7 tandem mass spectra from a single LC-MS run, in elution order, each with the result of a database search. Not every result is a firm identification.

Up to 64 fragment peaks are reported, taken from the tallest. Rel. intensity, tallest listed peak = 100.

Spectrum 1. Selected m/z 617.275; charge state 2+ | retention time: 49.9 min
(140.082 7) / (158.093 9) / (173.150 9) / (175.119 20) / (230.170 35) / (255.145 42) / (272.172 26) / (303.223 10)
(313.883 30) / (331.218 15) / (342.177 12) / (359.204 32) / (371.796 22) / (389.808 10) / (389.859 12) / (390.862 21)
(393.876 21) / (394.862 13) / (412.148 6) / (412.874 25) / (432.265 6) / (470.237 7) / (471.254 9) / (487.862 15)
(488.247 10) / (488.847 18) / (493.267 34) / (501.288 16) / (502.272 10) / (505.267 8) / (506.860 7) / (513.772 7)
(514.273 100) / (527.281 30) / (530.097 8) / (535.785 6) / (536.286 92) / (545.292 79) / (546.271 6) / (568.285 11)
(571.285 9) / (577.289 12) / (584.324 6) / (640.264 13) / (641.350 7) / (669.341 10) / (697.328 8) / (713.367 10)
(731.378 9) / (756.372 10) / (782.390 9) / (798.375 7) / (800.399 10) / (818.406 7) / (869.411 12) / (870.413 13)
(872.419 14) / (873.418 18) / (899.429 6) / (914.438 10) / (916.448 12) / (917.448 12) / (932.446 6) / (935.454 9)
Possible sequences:
1. (tmt)-TTS(ph)M(ox)ESPR (0.95)
Formula: C43[13C]4H82N12[15N]O21PS
Theoretical neutral mass: 1232.5311 Da
Bonds covered: 6 of 7
Stretches of unproven order: S3-M4
Peak annotations:
(140.082 7) <unassigned> / (158.093 9) <y1-NH3> / (173.150 9) <unassigned> / (175.119 20) <y1> / (230.170 35) <intact tag> / (255.145 42) <y2-NH3> / (272.172 26) <y2> / (303.223 10) <a1>
(313.883 30) <unassigned> / (331.218 15) <b1> / (342.177 12) <y3-NH3> / (359.204 32) <y3> / (371.796 22) <unassigned> / (389.808 10) <unassigned> / (389.859 12) <unassigned> / (390.862 21) <unassigned>
(393.876 21) <unassigned> / (394.862 13) <unassigned> / (412.148 6) <unassigned> / (412.874 25) <unassigned> / (432.265 6) <b2> / (470.237 7) <y4-H2O> / (471.254 9) <unassigned> / (487.862 15) <unassigned>
(488.247 10) <y4> / (488.847 18) <unassigned> / (493.267 34) <unassigned> / (501.288 16) <b3-H3PO4> / (502.272 10) <unassigned> / (505.267 8) <unassigned> / (506.860 7) <unassigned> / (513.772 7) <unassigned>
(514.273 100) <unassigned> / (527.281 30) <unassigned> / (530.097 8) <unassigned> / (535.785 6) <unassigned> / (536.286 92) <unassigned> / (545.292 79) <unassigned> / (546.271 6) <unassigned> / (568.285 11) <prec-H3PO4++>
(571.285 9) <y5-CH4SO> / (577.289 12) <unassigned> / (584.324 6) <unassigned> / (640.264 13) <unassigned> / (641.350 7) <unassigned> / (669.341 10) <unassigned> / (697.328 8) <unassigned> / (713.367 10) <unassigned>
(731.378 9) <unassigned> / (756.372 10) <unassigned> / (782.390 9) <unassigned> / (798.375 7) <unassigned> / (800.399 10) <unassigned> / (818.406 7) <unassigned> / (869.411 12) <unassigned> / (870.413 13) <unassigned>
(872.419 14) <unassigned> / (873.418 18) <unassigned> / (899.429 6) <unassigned> / (914.438 10) <unassigned> / (916.448 12) <unassigned> / (917.448 12) <unassigned> / (932.446 6) <unassigned> / (935.454 9) <unassigned>

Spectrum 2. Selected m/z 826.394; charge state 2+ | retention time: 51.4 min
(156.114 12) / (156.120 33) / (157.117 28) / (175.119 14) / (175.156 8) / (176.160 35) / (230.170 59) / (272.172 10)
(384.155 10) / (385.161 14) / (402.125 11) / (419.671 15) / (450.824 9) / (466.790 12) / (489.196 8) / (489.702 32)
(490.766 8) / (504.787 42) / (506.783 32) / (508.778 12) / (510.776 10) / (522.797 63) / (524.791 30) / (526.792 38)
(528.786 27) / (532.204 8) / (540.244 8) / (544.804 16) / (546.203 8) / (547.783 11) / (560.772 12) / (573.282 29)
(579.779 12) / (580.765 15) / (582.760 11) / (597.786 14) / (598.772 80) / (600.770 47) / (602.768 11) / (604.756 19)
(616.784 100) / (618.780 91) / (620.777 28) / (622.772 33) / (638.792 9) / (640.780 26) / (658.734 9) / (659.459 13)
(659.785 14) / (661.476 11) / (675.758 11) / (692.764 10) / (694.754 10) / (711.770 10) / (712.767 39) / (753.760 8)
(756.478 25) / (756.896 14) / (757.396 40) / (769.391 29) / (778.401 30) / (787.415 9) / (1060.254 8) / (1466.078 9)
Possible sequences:
1. (tmt)-NGGDEVQQRS(ph)PR (0.90)
Formula: C60[13C]4H108N22[15N]O26P
Theoretical neutral mass: 1650.7678 Da
Bonds covered: 3 of 11
Stretches of unproven order: N1-D4, E5-S10
Peak annotations:
(156.114 12) <unassigned> / (156.120 33) <unassigned> / (157.117 28) <unassigned> / (175.119 14) <y1> / (175.156 8) <unassigned> / (176.160 35) <unassigned> / (230.170 59) <intact tag> / (272.172 10) <y2>
(384.155 10) <unassigned> / (385.161 14) <unassigned> / (402.125 11) <unassigned> / (419.671 15) <unassigned> / (450.824 9) <unassigned> / (466.790 12) <unassigned> / (489.196 8) <unassigned> / (489.702 32) <unassigned>
(490.766 8) <unassigned> / (504.787 42) <unassigned> / (506.783 32) <unassigned> / (508.778 12) <unassigned> / (510.776 10) <unassigned> / (522.797 63) <unassigned> / (524.791 30) <unassigned> / (526.792 38) <unassigned>
(528.786 27) <unassigned> / (532.204 8) <unassigned> / (540.244 8) <y8++> / (544.804 16) <unassigned> / (546.203 8) <unassigned> / (547.783 11) <unassigned> / (560.772 12) <unassigned> / (573.282 29) <b4>
(579.779 12) <unassigned> / (580.765 15) <unassigned> / (582.760 11) <unassigned> / (597.786 14) <unassigned> / (598.772 80) <unassigned> / (600.770 47) <unassigned> / (602.768 11) <unassigned> / (604.756 19) <unassigned>
(616.784 100) <unassigned> / (618.780 91) <unassigned> / (620.777 28) <unassigned> / (622.772 33) <unassigned> / (638.792 9) <unassigned> / (640.780 26) <unassigned> / (658.734 9) <unassigned> / (659.459 13) <unassigned>
(659.785 14) <unassigned> / (661.476 11) <unassigned> / (675.758 11) <unassigned> / (692.764 10) <unassigned> / (694.754 10) <unassigned> / (711.770 10) <unassigned> / (712.767 39) <unassigned> / (753.760 8) <unassigned>
(756.478 25) <unassigned> / (756.896 14) <unassigned> / (757.396 40) <unassigned> / (769.391 29) <unassigned> / (778.401 30) <unassigned> / (787.415 9) <unassigned> / (1060.254 8) <unassigned> / (1466.078 9) <unassigned>

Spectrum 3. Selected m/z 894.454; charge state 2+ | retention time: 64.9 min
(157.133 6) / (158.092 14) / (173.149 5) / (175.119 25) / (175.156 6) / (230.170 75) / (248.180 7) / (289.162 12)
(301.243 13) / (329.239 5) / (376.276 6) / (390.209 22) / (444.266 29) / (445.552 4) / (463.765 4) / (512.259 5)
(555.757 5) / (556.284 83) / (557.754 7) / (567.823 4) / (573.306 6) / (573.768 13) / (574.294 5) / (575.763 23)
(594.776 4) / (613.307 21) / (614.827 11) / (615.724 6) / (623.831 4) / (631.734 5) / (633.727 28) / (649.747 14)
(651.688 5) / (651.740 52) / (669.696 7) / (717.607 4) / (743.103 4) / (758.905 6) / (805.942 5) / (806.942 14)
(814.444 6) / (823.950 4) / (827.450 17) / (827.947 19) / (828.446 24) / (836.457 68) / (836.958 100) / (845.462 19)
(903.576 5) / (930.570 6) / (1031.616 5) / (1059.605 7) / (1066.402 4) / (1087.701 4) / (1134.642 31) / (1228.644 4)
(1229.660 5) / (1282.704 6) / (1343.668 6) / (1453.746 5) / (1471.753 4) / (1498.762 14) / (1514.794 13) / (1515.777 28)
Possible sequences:
1. (tmt)-VDEK(tmt)EGTT(ph)TGGR (0.55)
2. (tmt)-VDEK(tmt)EGT(ph)TTGGR (0.40)
These differ only in where the modification sits.
Peak annotations (first sequence):
(157.133 6) <unassigned> / (158.092 14) <y1-NH3> / (173.149 5) <unassigned> / (175.119 25) <y1> / (175.156 6) <unassigned> / (230.170 75) <intact tag> / (248.180 7) <unassigned> / (289.162 12) <y3>
(301.243 13) <a1> / (329.239 5) <b1> / (376.276 6) <unassigned> / (390.209 22) <y4> / (444.266 29) <b2> / (445.552 4) <unassigned> / (463.765 4) <unassigned> / (512.259 5) <unassigned>
(555.757 5) <unassigned> / (556.284 83) <unassigned> / (557.754 7) <unassigned> / (567.823 4) <unassigned> / (573.306 6) <b3> / (573.768 13) <unassigned> / (574.294 5) <y6-H3PO4> / (575.763 23) <unassigned>
(594.776 4) <unassigned> / (613.307 21) <unassigned> / (614.827 11) <unassigned> / (615.724 6) <unassigned> / (623.831 4) <y10-H3PO4++> / (631.734 5) <unassigned> / (633.727 28) <unassigned> / (649.747 14) <unassigned>
(651.688 5) <unassigned> / (651.740 52) <unassigned> / (669.696 7) <unassigned> / (717.607 4) <unassigned> / (743.103 4) <unassigned> / (758.905 6) <unassigned> / (805.942 5) <unassigned> / (806.942 14) <unassigned>
(814.444 6) <unassigned> / (823.950 4) <unassigned> / (827.450 17) <unassigned> / (827.947 19) <unassigned> / (828.446 24) <unassigned> / (836.457 68) <unassigned> / (836.958 100) <unassigned> / (845.462 19) <prec-H3PO4++>
(903.576 5) <unassigned> / (930.570 6) <b4> / (1031.616 5) <a5> / (1059.605 7) <b5> / (1066.402 4) <unassigned> / (1087.701 4) <unassigned> / (1134.642 31) <unassigned> / (1228.644 4) <unassigned>
(1229.660 5) <unassigned> / (1282.704 6) <unassigned> / (1343.668 6) <unassigned> / (1453.746 5) <unassigned> / (1471.753 4) <unassigned> / (1498.762 14) <unassigned> / (1514.794 13) <unassigned> / (1515.777 28) <unassigned>

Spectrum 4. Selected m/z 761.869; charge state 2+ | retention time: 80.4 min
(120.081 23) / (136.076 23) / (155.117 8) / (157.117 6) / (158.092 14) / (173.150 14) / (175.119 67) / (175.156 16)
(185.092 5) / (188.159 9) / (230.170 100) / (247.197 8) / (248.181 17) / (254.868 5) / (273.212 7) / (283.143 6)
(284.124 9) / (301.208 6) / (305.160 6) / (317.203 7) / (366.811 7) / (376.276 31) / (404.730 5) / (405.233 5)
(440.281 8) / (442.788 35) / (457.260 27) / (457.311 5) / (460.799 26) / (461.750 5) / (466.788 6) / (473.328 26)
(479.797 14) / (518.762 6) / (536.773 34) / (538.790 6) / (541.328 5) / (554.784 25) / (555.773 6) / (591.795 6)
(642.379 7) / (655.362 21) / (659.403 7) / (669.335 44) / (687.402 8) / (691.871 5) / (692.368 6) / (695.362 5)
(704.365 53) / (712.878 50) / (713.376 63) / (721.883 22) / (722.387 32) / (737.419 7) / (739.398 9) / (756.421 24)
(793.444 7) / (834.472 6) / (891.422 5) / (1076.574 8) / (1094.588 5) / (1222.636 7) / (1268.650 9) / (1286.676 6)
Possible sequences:
1. (tmt)-ARTES(ph)PSYFR (0.99)
Formula: C61[13C]4H101N17[15N]O22P
Theoretical neutral mass: 1521.7180 Da
Bonds covered: 5 of 9
Stretches of unproven order: T3-E4, P6-F9
Peak annotations:
(120.081 23) <immonium F> / (136.076 23) <immonium Y> / (155.117 8) <unassigned> / (157.117 6) <unassigned> / (158.092 14) <y1-NH3> / (173.150 14) <unassigned> / (175.119 67) <y1> / (175.156 16) <unassigned>
(185.092 5) <unassigned> / (188.159 9) <unassigned> / (230.170 100) <intact tag> / (247.197 8) <unassigned> / (248.181 17) <unassigned> / (254.868 5) <unassigned> / (273.212 7) <a1> / (283.143 6) <unassigned>
(284.124 9) <unassigned> / (301.208 6) <b1> / (305.160 6) <y2-NH3> / (317.203 7) <unassigned> / (366.811 7) <unassigned> / (376.276 31) <unassigned> / (404.730 5) <unassigned> / (405.233 5) <unassigned>
(440.281 8) <b2-NH3> / (442.788 35) <unassigned> / (457.260 27) <unassigned> / (457.311 5) <b2> / (460.799 26) <unassigned> / (461.750 5) <unassigned> / (466.788 6) <unassigned> / (473.328 26) <unassigned>
(479.797 14) <unassigned> / (518.762 6) <unassigned> / (536.773 34) <unassigned> / (538.790 6) <unassigned> / (541.328 5) <b3-NH3> / (554.784 25) <unassigned> / (555.773 6) <unassigned> / (591.795 6) <unassigned>
(642.379 7) <unassigned> / (655.362 21) <unassigned> / (659.403 7) <a4> / (669.335 44) <y5> / (687.402 8) <b4> / (691.871 5) <unassigned> / (692.368 6) <unassigned> / (695.362 5) <unassigned>
(704.365 53) <unassigned> / (712.878 50) <prec-H3PO4++> / (713.376 63) <prec-H3PO4++ iso1> / (721.883 22) <unassigned> / (722.387 32) <unassigned> / (737.419 7) <unassigned> / (739.398 9) <unassigned> / (756.421 24) <b5-H3PO4>
(793.444 7) <unassigned> / (834.472 6) <unassigned> / (891.422 5) <unassigned> / (1076.574 8) <unassigned> / (1094.588 5) <unassigned> / (1222.636 7) <unassigned> / (1268.650 9) <unassigned> / (1286.676 6) <unassigned>

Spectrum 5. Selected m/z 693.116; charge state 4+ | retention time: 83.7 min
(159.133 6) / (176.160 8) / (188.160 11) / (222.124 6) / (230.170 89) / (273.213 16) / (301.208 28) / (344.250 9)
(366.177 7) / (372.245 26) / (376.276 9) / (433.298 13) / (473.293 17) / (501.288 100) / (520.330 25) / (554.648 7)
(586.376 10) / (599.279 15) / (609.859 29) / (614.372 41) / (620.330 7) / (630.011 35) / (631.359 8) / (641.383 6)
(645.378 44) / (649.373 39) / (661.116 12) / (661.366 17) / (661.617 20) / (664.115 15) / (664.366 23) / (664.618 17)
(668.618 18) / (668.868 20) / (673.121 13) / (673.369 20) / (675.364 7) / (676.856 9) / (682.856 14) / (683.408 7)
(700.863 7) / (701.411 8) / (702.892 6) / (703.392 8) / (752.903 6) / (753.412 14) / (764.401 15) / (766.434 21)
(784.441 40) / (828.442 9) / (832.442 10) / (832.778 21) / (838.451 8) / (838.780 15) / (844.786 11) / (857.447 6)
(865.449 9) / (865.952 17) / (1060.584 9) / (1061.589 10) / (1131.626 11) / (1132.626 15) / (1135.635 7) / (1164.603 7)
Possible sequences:
1. (tmt)-AAEIST(ph)PERTDAPK(tmt)DESGK(tmt) (0.95)
Formula: C106[13C]12H197N27[15N]3O43P
Theoretical neutral mass: 2768.4202 Da
Bonds covered: 15 of 18
Stretches of unproven order: S5-T6, P7-E8, P13-K14
Peak annotations:
(159.133 6) <unassigned> / (176.160 8) <unassigned> / (188.160 11) <unassigned> / (222.124 6) <unassigned> / (230.170 89) <intact tag> / (273.213 16) <a1> / (301.208 28) <b1> / (344.250 9) <a2>
(366.177 7) <unassigned> / (372.245 26) <b2> / (376.276 9) <y1> / (433.298 13) <y2> / (473.293 17) <a3> / (501.288 100) <b3> / (520.330 25) <y3> / (554.648 7) <y11+++>
(586.376 10) <a4> / (599.279 15) <internal-PERTD> / (609.859 29) <y7++> / (614.372 41) <b4> / (620.330 7) <unassigned> / (630.011 35) <y13+++> / (631.359 8) <y4-H2O> / (641.383 6) <internal-DAPK(tmt)>
(645.378 44) <y8++> / (649.373 39) <y4> / (661.116 12) <unassigned> / (661.366 17) <unassigned> / (661.617 20) <unassigned> / (664.115 15) <unassigned> / (664.366 23) <unassigned> / (664.618 17) <unassigned>
(668.618 18) <prec-H3PO4++++> / (668.868 20) <prec-H3PO4++++ iso1> / (673.121 13) <unassigned> / (673.369 20) <unassigned> / (675.364 7) <unassigned> / (676.856 9) <unassigned> / (682.856 14) <unassigned> / (683.408 7) <unassigned>
(700.863 7) <unassigned> / (701.411 8) <unassigned> / (702.892 6) <y9++> / (703.392 8) <y9++ iso1> / (752.903 6) <unassigned> / (753.412 14) <y10++> / (764.401 15) <y5> / (766.434 21) <unassigned>
(784.441 40) <b6-H3PO4> / (828.442 9) <unassigned> / (832.442 10) <unassigned> / (832.778 21) <unassigned> / (838.451 8) <unassigned> / (838.780 15) <unassigned> / (844.786 11) <unassigned> / (857.447 6) <unassigned>
(865.449 9) <unassigned> / (865.952 17) <unassigned> / (1060.584 9) <unassigned> / (1061.589 10) <unassigned> / (1131.626 11) <unassigned> / (1132.626 15) <unassigned> / (1135.635 7) <unassigned> / (1164.603 7) <unassigned>

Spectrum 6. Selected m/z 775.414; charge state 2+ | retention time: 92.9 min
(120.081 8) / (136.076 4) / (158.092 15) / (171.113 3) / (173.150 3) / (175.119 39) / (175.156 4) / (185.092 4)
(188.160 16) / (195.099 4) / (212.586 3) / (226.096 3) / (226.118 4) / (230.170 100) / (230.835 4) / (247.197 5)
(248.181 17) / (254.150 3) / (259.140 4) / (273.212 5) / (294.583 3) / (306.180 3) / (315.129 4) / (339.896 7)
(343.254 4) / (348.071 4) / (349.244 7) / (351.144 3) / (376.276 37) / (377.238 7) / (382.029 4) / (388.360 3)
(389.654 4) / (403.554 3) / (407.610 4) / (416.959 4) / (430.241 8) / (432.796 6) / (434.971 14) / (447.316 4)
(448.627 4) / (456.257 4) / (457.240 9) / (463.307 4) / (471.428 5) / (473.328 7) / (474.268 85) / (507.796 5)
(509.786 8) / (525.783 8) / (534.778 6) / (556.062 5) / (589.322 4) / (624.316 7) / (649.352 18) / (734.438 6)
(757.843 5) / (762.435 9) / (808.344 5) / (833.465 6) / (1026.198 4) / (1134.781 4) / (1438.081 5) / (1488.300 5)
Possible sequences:
1. (tmt)-FSQGLAQDPTTR (0.99)
Formula: C64[13C]4H109N18[15N]O22
Theoretical neutral mass: 1548.8099 Da
Bonds covered: 6 of 11
Stretches of unproven order: S2-G4, Q7-D8, P9-T11
Peak annotations:
(120.081 8) <immonium F> / (136.076 4) <unassigned> / (158.092 15) <y1-NH3> / (171.113 3) <unassigned> / (173.150 3) <unassigned> / (175.119 39) <y1> / (175.156 4) <unassigned> / (185.092 4) <unassigned>
(188.160 16) <unassigned> / (195.099 4) <unassigned> / (212.586 3) <unassigned> / (226.096 3) <unassigned> / (226.118 4) <unassigned> / (230.170 100) <intact tag> / (230.835 4) <unassigned> / (247.197 5) <unassigned>
(248.181 17) <unassigned> / (254.150 3) <unassigned> / (259.140 4) <y2-NH3> / (273.212 5) <unassigned> / (294.583 3) <unassigned> / (306.180 3) <unassigned> / (315.129 4) <internal-AQD> / (339.896 7) <unassigned>
(343.254 4) <unassigned> / (348.071 4) <unassigned> / (349.244 7) <a1> / (351.144 3) <unassigned> / (376.276 37) <unassigned> / (377.238 7) <b1> / (382.029 4) <unassigned> / (388.360 3) <unassigned>
(389.654 4) <unassigned> / (403.554 3) <unassigned> / (407.610 4) <unassigned> / (416.959 4) <unassigned> / (430.241 8) <unassigned> / (432.796 6) <unassigned> / (434.971 14) <unassigned> / (447.316 4) <unassigned>
(448.627 4) <unassigned> / (456.257 4) <y4-H2O> / (457.240 9) <y4-NH3> / (463.307 4) <unassigned> / (471.428 5) <unassigned> / (473.328 7) <unassigned> / (474.268 85) <y4> / (507.796 5) <unassigned>
(509.786 8) <unassigned> / (525.783 8) <unassigned> / (534.778 6) <y10-H2O++> / (556.062 5) <unassigned> / (589.322 4) <unassigned> / (624.316 7) <unassigned> / (649.352 18) <b4> / (734.438 6) <a5>
(757.843 5) <unassigned> / (762.435 9) <b5> / (808.344 5) <unassigned> / (833.465 6) <b6> / (1026.198 4) <unassigned> / (1134.781 4) <unassigned> / (1438.081 5) <unassigned> / (1488.300 5) <unassigned>

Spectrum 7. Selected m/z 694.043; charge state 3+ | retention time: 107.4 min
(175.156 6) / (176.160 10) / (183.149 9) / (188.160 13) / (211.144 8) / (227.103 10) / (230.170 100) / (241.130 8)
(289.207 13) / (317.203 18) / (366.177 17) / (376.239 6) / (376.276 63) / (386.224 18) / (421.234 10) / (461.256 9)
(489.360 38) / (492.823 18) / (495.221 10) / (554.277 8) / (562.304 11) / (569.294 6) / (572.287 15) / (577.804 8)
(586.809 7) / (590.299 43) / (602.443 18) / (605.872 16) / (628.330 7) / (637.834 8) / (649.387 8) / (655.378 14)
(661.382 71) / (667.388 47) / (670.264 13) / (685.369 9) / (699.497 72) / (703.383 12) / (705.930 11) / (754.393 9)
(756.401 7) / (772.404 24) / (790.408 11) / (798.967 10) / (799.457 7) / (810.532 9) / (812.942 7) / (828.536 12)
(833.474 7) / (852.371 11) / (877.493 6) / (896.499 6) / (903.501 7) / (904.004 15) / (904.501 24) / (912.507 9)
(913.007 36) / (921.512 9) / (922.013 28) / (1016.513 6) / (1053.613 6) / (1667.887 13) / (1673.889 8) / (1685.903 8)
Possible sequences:
1. (tmt)-SS(ph)GEISPEREPLIK(tmt) (0.95)
Formula: C82[13C]8H153N20[15N]2O31P
Theoretical neutral mass: 2079.1019 Da
Bonds covered: 11 of 13
Stretches of unproven order: G3-E4, P7-E8
Peak annotations:
(175.156 6) <unassigned> / (176.160 10) <unassigned> / (183.149 9) <internal-PL-CO> / (188.160 13) <unassigned> / (211.144 8) <internal-PL> / (227.103 10) <internal-PE> / (230.170 100) <intact tag> / (241.130 8) <unassigned>
(289.207 13) <a1> / (317.203 18) <b1> / (366.177 17) <unassigned> / (376.239 6) <unassigned> / (376.276 63) <y1> / (386.224 18) <b2-H3PO4> / (421.234 10) <unassigned> / (461.256 9) <unassigned>
(489.360 38) <y2> / (492.823 18) <y6++> / (495.221 10) <unassigned> / (554.277 8) <unassigned> / (562.304 11) <unassigned> / (569.294 6) <unassigned> / (572.287 15) <b4-H3PO4> / (577.804 8) <b9-H3PO4++>
(586.809 7) <unassigned> / (590.299 43) <unassigned> / (602.443 18) <y3> / (605.872 16) <y8++> / (628.330 7) <unassigned> / (637.834 8) <unassigned> / (649.387 8) <y9++> / (655.378 14) <unassigned>
(661.382 71) <prec-H3PO4+++> / (667.388 47) <unassigned> / (670.264 13) <b4> / (685.369 9) <b5-H3PO4> / (699.497 72) <y4> / (703.383 12) <unassigned> / (705.930 11) <y10++> / (754.393 9) <unassigned>
(756.401 7) <unassigned> / (772.404 24) <b6-H3PO4> / (790.408 11) <unassigned> / (798.967 10) <y12++> / (799.457 7) <unassigned> / (810.532 9) <y5-H2O> / (812.942 7) <unassigned> / (828.536 12) <y5>
(833.474 7) <y13-H3PO4++> / (852.371 11) <b6-H2O> / (877.493 6) <unassigned> / (896.499 6) <unassigned> / (903.501 7) <unassigned> / (904.004 15) <unassigned> / (904.501 24) <unassigned> / (912.507 9) <unassigned>
(913.007 36) <unassigned> / (921.512 9) <unassigned> / (922.013 28) <unassigned> / (1016.513 6) <unassigned> / (1053.613 6) <unassigned> / (1667.887 13) <unassigned> / (1673.889 8) <unassigned> / (1685.903 8) <unassigned>

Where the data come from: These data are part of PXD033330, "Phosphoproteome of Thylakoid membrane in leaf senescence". Sample organism: Arabidopsis thaliana. Protein digestion was performed with trypsin. Spectra were acquired on Q Exactive.